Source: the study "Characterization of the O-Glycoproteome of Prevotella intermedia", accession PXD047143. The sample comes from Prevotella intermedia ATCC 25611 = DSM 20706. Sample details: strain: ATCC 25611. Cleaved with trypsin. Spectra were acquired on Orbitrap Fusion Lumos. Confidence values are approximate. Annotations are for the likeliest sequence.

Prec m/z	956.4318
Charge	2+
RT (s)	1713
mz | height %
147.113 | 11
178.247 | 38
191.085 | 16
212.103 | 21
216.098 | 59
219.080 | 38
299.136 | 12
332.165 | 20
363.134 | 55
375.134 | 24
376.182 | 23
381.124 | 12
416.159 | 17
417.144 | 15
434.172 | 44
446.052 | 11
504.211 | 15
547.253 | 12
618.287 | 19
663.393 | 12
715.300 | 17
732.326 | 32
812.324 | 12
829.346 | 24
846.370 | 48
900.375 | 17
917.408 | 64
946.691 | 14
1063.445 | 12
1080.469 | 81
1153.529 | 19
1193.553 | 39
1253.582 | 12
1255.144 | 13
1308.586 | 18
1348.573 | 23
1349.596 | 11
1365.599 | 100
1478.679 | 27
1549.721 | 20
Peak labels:
1365.599	y12
1080.469	y9
917.408	y8
216.098	b2
363.134	b3
846.370	y7
434.172	b4
1193.553	y10
219.080	int(M[+15.9949]A)
732.326	y6
1478.679	y13
829.346	y7-NH3
1348.573	y12-NH3
376.182	y3
332.165	int(M[+15.9949]AL)
1549.721	y14
618.287	y5
1308.586	y11
715.300	y6-NH3
416.159	b4-H2O
900.375	y8-NH3
191.085	int(M[+15.9949]A-CO)
417.144	b4-NH3
547.253	b5
1063.445	y9-NH3
299.136	b3-CH4SO
147.113	y1
Sequence: SQM[+15.9949]ALGDIYANNNQNDK
Chance of being right: 99%
Precursor error: +3.2 ppm
Matched intensity: 80%
Backbone bonds with an ion: 13 of 16
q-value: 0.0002
Stretches of unproven order: S1-Q2, N13-Q14, N15-D16